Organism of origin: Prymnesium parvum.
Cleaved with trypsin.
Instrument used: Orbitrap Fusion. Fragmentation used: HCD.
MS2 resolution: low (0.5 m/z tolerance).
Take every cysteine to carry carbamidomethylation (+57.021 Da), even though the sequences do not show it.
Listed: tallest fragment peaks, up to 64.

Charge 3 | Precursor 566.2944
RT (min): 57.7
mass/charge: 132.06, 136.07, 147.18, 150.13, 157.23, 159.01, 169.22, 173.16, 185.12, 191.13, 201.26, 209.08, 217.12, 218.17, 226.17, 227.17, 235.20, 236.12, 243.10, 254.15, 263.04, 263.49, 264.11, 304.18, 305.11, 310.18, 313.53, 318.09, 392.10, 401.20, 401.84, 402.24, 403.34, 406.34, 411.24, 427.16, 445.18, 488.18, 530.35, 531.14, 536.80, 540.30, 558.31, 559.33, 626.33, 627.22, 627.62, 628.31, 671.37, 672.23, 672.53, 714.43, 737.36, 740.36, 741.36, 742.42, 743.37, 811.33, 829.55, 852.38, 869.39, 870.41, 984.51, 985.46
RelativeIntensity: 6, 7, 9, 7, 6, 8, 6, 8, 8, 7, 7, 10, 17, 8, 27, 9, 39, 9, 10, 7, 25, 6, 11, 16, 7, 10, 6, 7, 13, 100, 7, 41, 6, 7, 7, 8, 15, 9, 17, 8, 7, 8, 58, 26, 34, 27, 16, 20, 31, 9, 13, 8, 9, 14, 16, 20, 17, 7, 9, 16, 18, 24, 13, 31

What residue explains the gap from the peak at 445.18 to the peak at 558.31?
They sit 113.13 apart, and that matches leucine or isoleucine (L/I) (residue mass 113.08).

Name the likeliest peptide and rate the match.
RGGSSLLASNQPKPPGM (prob. 0.99)

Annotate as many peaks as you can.
150.13 (y1); 304.18 (y3); 401.20 (y4); 626.33 (y6); 136.07 (b3^2+); 445.18 (b5); 558.31 (b6); 671.37 (b7); 829.55 (b9); 132.06 (y1-18); 254.15 (b3-17); 427.16 (b5-18); 540.30 (b6-18); 406.34 (b9-18^2+); 243.10 (a3); 530.35 (a6); 742.42 (b8 or y15^2+); 559.33 (b6 M+1); 672.23 (b7 M+1)